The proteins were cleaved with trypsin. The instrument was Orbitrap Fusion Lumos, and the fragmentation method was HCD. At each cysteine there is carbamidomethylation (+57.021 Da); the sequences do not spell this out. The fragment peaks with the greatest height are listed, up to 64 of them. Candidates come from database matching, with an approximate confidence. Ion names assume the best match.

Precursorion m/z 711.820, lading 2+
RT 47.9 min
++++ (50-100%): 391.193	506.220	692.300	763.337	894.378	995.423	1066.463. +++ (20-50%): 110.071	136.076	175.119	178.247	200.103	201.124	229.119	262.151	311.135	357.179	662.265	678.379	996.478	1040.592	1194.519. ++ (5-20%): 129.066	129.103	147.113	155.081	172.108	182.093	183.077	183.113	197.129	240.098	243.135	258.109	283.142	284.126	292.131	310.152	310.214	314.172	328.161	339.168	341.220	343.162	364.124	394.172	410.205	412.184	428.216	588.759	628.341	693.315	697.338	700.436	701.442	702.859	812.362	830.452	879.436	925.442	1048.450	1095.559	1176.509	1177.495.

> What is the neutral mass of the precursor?
The m/z less the proton mass (1.00728), all multiplied by 2, is 1421.625 Da.

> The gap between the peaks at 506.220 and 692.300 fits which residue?
The spacing comes out at 186.080. That corresponds to tryptophan (W), residue mass 186.079.

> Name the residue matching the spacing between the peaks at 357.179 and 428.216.
The spacing of 71.037 matches alanine (A), whose residue mass is 71.037.

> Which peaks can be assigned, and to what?
175.119 (y1), 262.151 (y2), 391.193 (y3), 506.220 (y4), 692.300 (y5), 763.337 (y6), 894.378 (y7), 995.423 (y8), 1066.463 (y9), 1194.519 (y10), 229.119 (b2), 357.179 (b3), 428.216 (b4), 1048.450 (y9-H2O), 1176.509 (y10-H2O), 1177.495 (y10-NH3), 588.759 (y10-H2O++), 339.168 (b3-H2O), 410.205 (b4-H2O), 201.124 (a2), 172.108 (internal QA-CO), 200.103 (internal QA), 240.098 (internal EQ-H2O), 258.109 (internal EQ)

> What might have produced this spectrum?
VEQATMAWDESR
Confidence: confident

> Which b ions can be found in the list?
b2, b3 and b4.

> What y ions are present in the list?
y1, y2, y3, y4, y5, y6, y7, y8, y9 and y10.